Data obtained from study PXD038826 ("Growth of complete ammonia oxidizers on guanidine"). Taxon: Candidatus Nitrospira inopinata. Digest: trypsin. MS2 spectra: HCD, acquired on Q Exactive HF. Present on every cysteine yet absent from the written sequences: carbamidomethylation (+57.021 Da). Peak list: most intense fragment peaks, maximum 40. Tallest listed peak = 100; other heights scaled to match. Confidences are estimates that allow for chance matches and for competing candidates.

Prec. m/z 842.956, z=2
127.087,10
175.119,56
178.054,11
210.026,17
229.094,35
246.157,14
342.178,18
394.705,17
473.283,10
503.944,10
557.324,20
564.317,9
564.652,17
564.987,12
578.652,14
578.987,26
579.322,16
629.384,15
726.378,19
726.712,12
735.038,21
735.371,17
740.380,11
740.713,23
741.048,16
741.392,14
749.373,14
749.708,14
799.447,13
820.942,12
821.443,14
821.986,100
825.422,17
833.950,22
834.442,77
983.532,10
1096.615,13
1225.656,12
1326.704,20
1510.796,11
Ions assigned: 834.44 (parent-NH3^2+), 175.12 (y1), 229.09 (b2), 833.95 (parent-H2O^2+), 557.32 (y9^2+), 1326.70 (y11-NH3), 342.18 (b3), 629.38 (y5), 1096.62 (y9-NH3), 1225.66 (y10-NH3), 1510.80 (b13), 473.28 (y4), 983.53 (y8-NH3)
Best candidate: NNLTELEIERQGLR
ID confidence: strong
Mods: none
Calculated mass: 1683.8904 Da
Bond coverage: 6 of 13
Protein match: Biotin carboxyl carrier protein of acetyl-CoA carboxylase (accB, A0A0S4KYU8)
Position in protein: 49-62
Measured neutral mass: 1683.897 Da